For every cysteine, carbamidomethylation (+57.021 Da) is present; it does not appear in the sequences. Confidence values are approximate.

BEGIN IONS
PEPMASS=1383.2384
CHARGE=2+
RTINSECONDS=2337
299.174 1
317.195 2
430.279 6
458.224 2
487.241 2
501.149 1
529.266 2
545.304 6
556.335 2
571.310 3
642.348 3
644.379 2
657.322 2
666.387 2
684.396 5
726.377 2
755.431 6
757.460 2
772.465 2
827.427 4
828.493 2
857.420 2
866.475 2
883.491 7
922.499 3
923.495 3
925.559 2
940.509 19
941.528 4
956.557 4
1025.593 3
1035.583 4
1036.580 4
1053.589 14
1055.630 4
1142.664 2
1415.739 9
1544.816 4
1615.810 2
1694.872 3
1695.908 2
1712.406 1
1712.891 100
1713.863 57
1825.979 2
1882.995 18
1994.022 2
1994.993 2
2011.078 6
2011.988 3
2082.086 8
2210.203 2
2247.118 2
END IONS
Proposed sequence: LITDLQAQGIPAEGSTDVQALVDLAAR
Probability: 99%
Mods: none | Elemental formula: C119H201N33O42 | Calculated monoisotopic mass: 2764.4607 Da | Precursor mass error: +0.6 ppm | Matched intensity: 71% | Protein: UDP-N-acetylmuramate:L-alanyl-gamma-D-glutamyl-meso-diaminopimelate ligase (mpl, Q1DB17)
Labelled peaks:
317.195 y3
430.279 y4
545.304 y5
644.379 y6
757.460 y7
828.493 y8
956.557 y9
1055.630 y10
1415.739 y14
1544.816 y15
1615.810 y16
1712.891 y17
1825.979 y18
1882.995 y19
2011.078 y20
2082.086 y21
556.335 b5
684.396 b6
755.431 b7
883.491 b8
940.509 b9
1053.589 b10
1694.872 y17-H2O
1994.022 y20-NH3
666.387 b6-H2O
866.475 b8-NH3
922.499 b9-H2O
923.495 b9-NH3
1035.583 b10-H2O
1036.580 b10-NH3
299.174 int(QGI)
458.224 int(TDLQ)

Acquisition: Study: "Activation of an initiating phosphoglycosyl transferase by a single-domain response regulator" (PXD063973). The sample originates from Myxococcus xanthus DK 1622. Sample details: strain: DK1622 background; material: cells. The digestion used trypsin. Fragmentation was carried out by HCD, with Orbitrap Exploris 480 as the instrument.